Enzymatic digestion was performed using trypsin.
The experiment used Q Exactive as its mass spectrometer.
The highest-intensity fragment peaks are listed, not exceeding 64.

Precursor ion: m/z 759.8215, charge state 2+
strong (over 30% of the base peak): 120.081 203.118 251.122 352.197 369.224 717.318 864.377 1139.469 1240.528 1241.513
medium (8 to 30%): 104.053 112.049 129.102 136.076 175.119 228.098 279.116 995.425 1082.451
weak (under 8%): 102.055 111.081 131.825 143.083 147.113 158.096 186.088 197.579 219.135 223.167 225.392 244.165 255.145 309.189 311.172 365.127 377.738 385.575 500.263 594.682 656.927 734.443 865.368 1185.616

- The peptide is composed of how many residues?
  Length: 13 residues.

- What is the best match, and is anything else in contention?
  FMTGSMFGC(+57.02)MPPR, almost certain, 99%

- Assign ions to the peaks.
  175.119 [y1+ +R], 369.224 [y3+ +PP], 500.263 [y4+ +M], 717.318 [y6+ +GC(+57.02)], 864.377 [y7+ +F], 995.425 [y8+ +M], 1082.451 [y9+ +S], 1139.469 [y10+ +G], 1240.528 [y11+ +T], 279.116 [b2+ +FM], 255.145 [y2-NH3+], 352.197 [y3-NH3+], 251.122 [a2+], 365.127 [int FGC(+57.02)], 104.053 [imm M], 120.081 [imm F]

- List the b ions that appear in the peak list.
  b2.